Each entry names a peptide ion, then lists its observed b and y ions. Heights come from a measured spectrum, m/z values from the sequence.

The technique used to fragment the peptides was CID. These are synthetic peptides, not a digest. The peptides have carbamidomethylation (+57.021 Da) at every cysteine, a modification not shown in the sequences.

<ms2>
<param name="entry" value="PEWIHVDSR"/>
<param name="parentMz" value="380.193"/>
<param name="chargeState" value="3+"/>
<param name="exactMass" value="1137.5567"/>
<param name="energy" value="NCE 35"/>
<mz>175.119 189.093 227.103 238.627 262.151 307.156 332.166 363.698 377.178 413.182 439.214 456.738 476.246 482.730 521.259 526.266 613.305 663.325 726.389 762.393 877.420 912.469</mz>
<intensity>2 1 16 4 100 28 71 7 1 8 37 65 47 1 45 10 17 11 3 5 1 1</intensity>
<label>"y1" "y3^2" "b2" "y4^2" "y2" "y5^2" "b5^2" "y6^2" "y3" "b3" "b7^2" "y7^2" "y4" "b8^2" "y8^2" "b4" "y5" "b5" "y6" "b6" "b7" "y7"</label>
</ms2>

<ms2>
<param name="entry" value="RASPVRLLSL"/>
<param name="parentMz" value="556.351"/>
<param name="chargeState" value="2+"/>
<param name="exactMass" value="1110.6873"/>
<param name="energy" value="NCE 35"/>
<mz>219.134 228.146 256.153 301.205 315.178 332.218 334.204 390.746 399.266 412.230 442.782 447.288 478.300 490.804 511.299 601.403 667.400 700.472 780.484 797.524 884.556 893.568 955.594 980.600</mz>
<intensity>12 6 5 1 11 2 35 13 2 2 1 29 2 100 17 3 3 1 1 24 25 1 36 1</intensity>
<label>"y2" "b2" "b5^2" "y5^2" "b3" "y3" "b6^2" "b7^2" "y7^2" "b4" "y8^2" "b8^2" "y9^2" "b9^2" "b5" "y5" "b6" "y6" "b7" "y7" "y8" "b8" "y9" "b9"</label>
</ms2>

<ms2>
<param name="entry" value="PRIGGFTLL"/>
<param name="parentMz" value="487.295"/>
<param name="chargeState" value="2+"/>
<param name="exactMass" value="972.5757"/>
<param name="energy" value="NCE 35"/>
<mz>245.186 254.161 314.682 346.234 365.206 367.245 421.748 424.267 438.769 481.288 493.302 550.324 607.345 628.357 720.429 729.404 842.488 876.530</mz>
<intensity>22 7 2 4 29 4 100 3 1 2 1 1 1 21 6 54 44 1</intensity>
<label>"y2" "b2" "b6^2" "y3" "b7^2" "b3" "b8^2" "b4" "y8^2" "b5" "y4" "y5" "y6" "b6" "y7" "b7" "b8" "y8"</label>
</ms2>

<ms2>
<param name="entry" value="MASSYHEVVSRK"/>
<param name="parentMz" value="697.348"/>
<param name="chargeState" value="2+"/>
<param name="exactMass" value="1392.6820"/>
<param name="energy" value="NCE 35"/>
<mz>203.085 290.117 303.214 339.139 359.216 377.149 390.246 427.746 453.195 489.314 502.729 509.277 540.212 546.245 552.793 588.383 596.309 624.296 631.828 677.271 717.425 806.314 854.484 905.382 1004.451 1017.548 1091.483 1104.580 1191.612 1247.584 1262.649</mz>
<intensity>2 4 5 1 6 1 28 18 1 38 1 12 6 2 28 56 100 89 40 33 59 34 99 32 30 23 5 8 14 4 3</intensity>
<label>"b2" "b3" "y2" "b6^2" "y6^2" "b4" "y3" "y7^2" "b8^2" "y4" "b9^2" "y8^2" "b5" "b10^2" "y9^2" "y5" "y10^2" "b11^2" "y11^2" "b6" "y6" "b7" "y7" "b8" "b9" "y8" "b10" "y9" "y10" "b11" "y11"</label>
</ms2>

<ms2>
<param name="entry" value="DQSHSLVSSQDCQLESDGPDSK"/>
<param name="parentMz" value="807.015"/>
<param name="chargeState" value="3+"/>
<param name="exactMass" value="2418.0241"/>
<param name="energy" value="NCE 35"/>
<mz>234.145 244.093 252.127 278.112 331.125 349.172 353.156 384.188 427.704 446.225 468.184 471.220 474.219 503.246 535.249 538.249 555.216 592.763 618.264 618.273 668.300 672.778 675.778 705.305 736.807 739.807 767.368 783.323 793.349 826.839 834.348 854.400 857.870 876.373 901.386 941.432 947.432 958.900 976.431 987.411 1035.937 1069.491 1075.490 1088.477 1093.451 1136.967 1152.506 1184.518 1235.521 1344.548 1350.548 1472.607 1478.606 1565.638 1585.691 1652.670 1714.734 1801.766 1916.793</mz>
<intensity>3 1 1 1 2 1 1 1 1 19 3 2 2 47 5 5 3 12 48 48 12 14 12 100 47 16 88 26 94 29 83 19 96 11 34 10 55 73 3 38 3 13 16 6 38 26 1 13 10 5 12 2 1 1 1 1 1 1 1</intensity>
<label>"y2" "b2" "y5^2" "b5^2" "b3" "y3" "y7^2" "b7^2" "b8^2" "y4" "b4" "b9^2" "y9^2" "y5" "b10^2" "y10^2" "b5" "b11^2" "y11^2" "y6" "b6" "b12^2" "y12^2" "y7" "b13^2" "y13^2" "b7" "y14^2" "b14^2" "y15^2" "y8" "b8" "b15^2" "y16^2" "b16^2" "b9" "y9" "b17^2" "y18^2" "b18^2" "b19^2" "b10" "y10" "y20^2" "b20^2" "b21^2" "y21^2" "b11" "y11" "b12" "y12" "b13" "y13" "y14" "b14" "y15" "b15" "b16" "b17"</label>
</ms2>

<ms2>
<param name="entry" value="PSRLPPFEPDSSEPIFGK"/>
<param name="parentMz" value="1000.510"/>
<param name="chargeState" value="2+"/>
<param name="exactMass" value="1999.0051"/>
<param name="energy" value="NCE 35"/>
<mz>341.193 351.203 454.277 464.287 490.240 511.277 551.330 561.340 603.288 612.306 648.383 676.822 690.382 720.344 725.348 768.870 773.875 777.414 795.451 825.412 830.417 864.446 898.946 908.467 924.494 927.457 979.473 1021.547 1076.526 1136.573 1205.568 1223.605 1310.638 1352.637 1439.680 1449.690 1536.733 1546.742 1649.817 1659.826 1796.885 1815.928 1853.907 1902.960</mz>
<intensity>9 21 13 2 1 1 3 51 1 1 1 1 4 9 1 18 5 7 15 20 2 66 46 15 83 25 12 2 57 79 8 3 6 3 100 6 2 35 28 6 9 1 2 1</intensity>
<label>"b3" "y3" "b4" "y4" "y9^2" "b9^2" "b5" "y5" "y11^2" "b11^2" "b6" "y12^2" "y6" "b13^2" "y13^2" "b14^2" "y14^2" "y7" "b7" "b15^2" "y15^2" "y8" "b16^2" "y16^2" "b8" "b17^2" "y9" "b9" "y10" "b10" "y11" "b11" "b12" "y12" "b13" "y13" "b14" "y14" "b15" "y15" "b16" "y16" "b17" "y17"</label>
</ms2>

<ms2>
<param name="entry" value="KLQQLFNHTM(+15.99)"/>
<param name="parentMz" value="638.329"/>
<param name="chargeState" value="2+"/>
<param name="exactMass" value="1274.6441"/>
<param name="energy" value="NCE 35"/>
<mz>242.186 267.101 306.197 333.139 370.245 389.681 404.160 498.303 505.283 518.203 555.806 574.282 611.388 665.271 758.456 778.355 872.499 906.414 1009.558 1034.472 1110.605 1147.556</mz>
<intensity>9 16 1 1 11 1 14 4 30 30 100 12 22 37 23 27 25 18 40 16 9 21</intensity>
<label>"b2" "y2" "b5^2" "y5^2" "b3" "y6^2" "y3" "b4" "b8^2" "y4" "b9^2" "y9^2" "b5" "y5" "b6" "y6" "b7" "y7" "b8" "y8" "b9" "y9"</label>
</ms2>

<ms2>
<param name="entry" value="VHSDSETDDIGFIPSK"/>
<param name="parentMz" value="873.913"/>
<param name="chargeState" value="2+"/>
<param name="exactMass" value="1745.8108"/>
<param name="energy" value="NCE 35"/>
<mz>324.167 331.198 436.175 439.194 444.282 493.689 496.258 526.226 550.231 591.350 611.304 648.372 652.276 655.268 708.818 712.333 756.316 757.344 761.456 800.860 824.378 876.483 986.370 991.509 1092.557 1099.454 1156.475 1221.600 1303.544 1308.632 1416.628 1423.659 1510.691 1513.681 1600.713 1647.750</mz>
<intensity>3 44 1 4 12 1 1 3 1 3 1 18 1 9 2 1 4 1 24 1 35 1 20 7 17 20 6 6 28 14 100 14 76 1 2 1</intensity>
<label>"b3" "y3" "b8^2" "b4" "y4" "b9^2" "y9^2" "b5" "b10^2" "y5" "y11^2" "y6" "b12^2" "b6" "b13^2" "y13^2" "b7" "b14^2" "y7" "b15^2" "y15^2" "y8" "b9" "y9" "y10" "b10" "b11" "y11" "b12" "y12" "b13" "y13" "y14" "b14" "b15" "y15"</label>
</ms2>

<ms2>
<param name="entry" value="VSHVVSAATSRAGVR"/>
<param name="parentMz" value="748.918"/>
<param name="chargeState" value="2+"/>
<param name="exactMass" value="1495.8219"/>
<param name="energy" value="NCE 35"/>
<mz>274.187 324.167 331.209 376.208 402.246 409.236 423.235 444.754 470.248 488.270 522.303 537.804 548.299 558.347 583.817 587.339 609.336 612.328 645.379 655.868 661.862 680.373 699.384 751.410 817.464 852.457 888.501 939.489 975.533 1074.601 1095.591 1166.628 1173.670 1223.649 1310.729 1322.718 1397.761</mz>
<intensity>1 100 7 1 24 1 83 2 1 4 40 12 4 5 2 22 13 10 11 74 16 15 26 3 18 7 21 5 52 49 23 9 11 6 1 67 1</intensity>
<label>"y2" "b3" "y3" "b8^2" "y4" "y8^2" "b4" "y9^2" "b10^2" "y10^2" "b5" "y11^2" "b11^2" "y5" "b12^2" "y12^2" "b6" "b13^2" "y6" "y13^2" "b14^2" "b7" "y14^2" "b8" "y8" "b9" "y9" "b10" "y10" "y11" "b11" "b12" "y12" "b13" "y13" "b14" "y14"</label>
</ms2>

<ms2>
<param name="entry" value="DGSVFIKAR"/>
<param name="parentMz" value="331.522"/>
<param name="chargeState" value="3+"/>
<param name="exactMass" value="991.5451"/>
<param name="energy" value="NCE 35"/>
<mz>88.063 173.056 175.119 187.629 244.171 246.156 260.088 317.705 359.156 367.240 374.205 374.251 409.724 410.756 439.266 487.335 506.225 619.309 634.404</mz>
<intensity>1 11 19 7 9 10 3 43 8 65 10 10 3 100 86 4 2 1 2</intensity>
<label>"y1^2" "b2" "y1" "y3^2" "y4^2" "y2" "b3" "y5^2" "b4" "y6^2" "b7^2" "y3" "b8^2" "y7^2" "y8^2" "y4" "b5" "b6" "y5"</label>
</ms2>

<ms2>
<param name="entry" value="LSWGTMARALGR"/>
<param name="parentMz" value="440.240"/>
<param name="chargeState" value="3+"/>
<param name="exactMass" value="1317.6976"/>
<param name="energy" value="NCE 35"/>
<mz>173.116 175.119 201.123 208.634 232.140 286.685 322.204 345.224 387.724 416.262 438.248 444.224 452.229 487.747 544.289 545.272 559.798 572.363 572.800 603.314 643.400 676.312 747.349 774.440 875.488 903.451 932.509 974.488</mz>
<intensity>5 1 11 1 1 1 1 1 2 1 1 1 1 1 1 1 100 1 1 27 1 1 1 1 1 1 1 1</intensity>
<label>"y3^2" "y1" "b2" "y4^2" "y2" "y5^2" "y6^2" "y3" "y7^2" "y4" "y8^2" "b4" "b8^2" "b9^2" "b10^2" "b5" "y10^2" "y5" "b11^2" "y11^2" "y6" "b6" "b7" "y7" "y8" "b8" "y9" "b9"</label>
</ms2>

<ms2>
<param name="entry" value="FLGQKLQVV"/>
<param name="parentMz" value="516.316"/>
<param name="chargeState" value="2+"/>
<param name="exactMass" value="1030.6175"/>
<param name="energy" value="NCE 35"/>
<mz>217.155 261.160 318.181 344.213 345.213 386.240 408.242 442.782 446.240 457.777 574.335 586.392 687.419 714.451 771.472 815.477 884.556 914.546</mz>
<intensity>24 34 3 1 3 3 10 12 13 72 5 9 7 5 100 53 2 8</intensity>
<label>"y2" "b2" "b3" "b6^2" "y3" "y7^2" "b7^2" "y8^2" "b4" "b8^2" "b5" "y5" "b6" "y6" "y7" "b7" "y8" "b8"</label>
</ms2>

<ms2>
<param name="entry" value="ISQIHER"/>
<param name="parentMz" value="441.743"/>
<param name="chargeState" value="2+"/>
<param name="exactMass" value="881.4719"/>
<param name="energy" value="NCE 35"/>
<mz>175.119 201.123 304.162 329.182 341.685 354.687 385.201 442.266 554.305 579.325 682.363 708.367 769.395</mz>
<intensity>23 14 14 13 18 2 100 1 52 18 27 23 9</intensity>
<label>"y1" "b2" "y2" "b3" "y5^2" "b6^2" "y6^2" "b4" "y4" "b5" "y5" "b6" "y6"</label>
</ms2>

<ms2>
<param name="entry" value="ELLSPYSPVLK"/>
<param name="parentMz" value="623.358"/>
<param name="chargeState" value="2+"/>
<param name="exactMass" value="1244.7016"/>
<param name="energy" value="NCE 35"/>
<mz>243.134 260.197 272.179 353.710 356.218 359.265 402.237 443.250 445.753 456.318 502.295 540.303 543.350 558.837 703.366 706.413 790.398 803.466 887.451 890.498 986.519 1003.582 1099.603</mz>
<intensity>7 1 1 1 6 1 16 11 8 5 3 1 5 1 1 3 3 100 1 33 1 12 3</intensity>
<label>"b2" "y2" "y5^2" "y6^2" "b3" "y3" "y7^2" "b4" "y8^2" "y4" "y9^2" "b5" "y5" "y10^2" "b6" "y6" "b7" "y7" "b8" "y8" "b9" "y9" "b10"</label>
</ms2>